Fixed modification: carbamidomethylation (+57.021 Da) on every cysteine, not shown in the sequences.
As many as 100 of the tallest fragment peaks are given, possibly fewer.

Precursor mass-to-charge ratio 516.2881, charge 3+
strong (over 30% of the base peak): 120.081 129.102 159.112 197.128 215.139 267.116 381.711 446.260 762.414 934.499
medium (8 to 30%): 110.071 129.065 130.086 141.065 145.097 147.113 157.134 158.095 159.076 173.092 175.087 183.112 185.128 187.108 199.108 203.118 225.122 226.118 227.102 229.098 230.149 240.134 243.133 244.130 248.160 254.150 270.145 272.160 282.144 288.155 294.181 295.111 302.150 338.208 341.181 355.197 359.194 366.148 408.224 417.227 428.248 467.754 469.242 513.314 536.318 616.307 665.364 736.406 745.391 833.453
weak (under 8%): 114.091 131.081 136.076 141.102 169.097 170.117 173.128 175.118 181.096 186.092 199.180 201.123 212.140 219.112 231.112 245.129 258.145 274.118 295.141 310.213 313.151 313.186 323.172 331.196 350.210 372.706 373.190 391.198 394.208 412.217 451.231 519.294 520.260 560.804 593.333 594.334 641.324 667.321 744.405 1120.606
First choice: ELLASVTAPEKNFK (99%)
Mods: none
Explained intensity: 51%
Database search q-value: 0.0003
Precursor neutral mass: 1545.842 Da
Stretches of unproven order: E1-L2, L3-A4, S5-V6
Labelled peaks: 120.081 immonium F | 129.102 y1-H2O+ | 130.086 y1-NH3+ | 147.113 y1+ | 215.139 a2+ | 225.122 b2-H2O+ | 240.134 ASV-H2O internal | 243.133 b2+ | 254.150 LAS-H2O internal | 258.145 ASV internal | 270.145 TAP internal | 272.160 LAS internal | 288.155 SVT internal | 294.181 y2+ | 338.208 b3-H2O+ | 355.197 PEK internal | 359.194 ASVT internal | 372.706 y6-H2O++ | 381.711 y6++ | 391.198 y3-NH3+ | 408.224 y3+ | 417.227 y7++ | 467.754 y8++ | 469.242 PEKN internal | 519.294 y4-NH3+ | 536.318 y4+ | 560.804 y10++ | 616.307 PEKNF internal | 665.364 y5+ | 744.405 y6-H2O+ | 745.391 y6-NH3+ | 762.414 y6+ | 833.453 y7+ | 934.499 y8+ | 1120.606 y10+

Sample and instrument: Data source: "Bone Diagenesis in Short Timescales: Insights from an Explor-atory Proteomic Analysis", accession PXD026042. The sample is from Rattus rattus. Recorded for this sample: material: limb bone; extract: acid-insoluble guanidine hydrochloride extract. Protease used: trypsin. Which instrument? Q Exactive HF.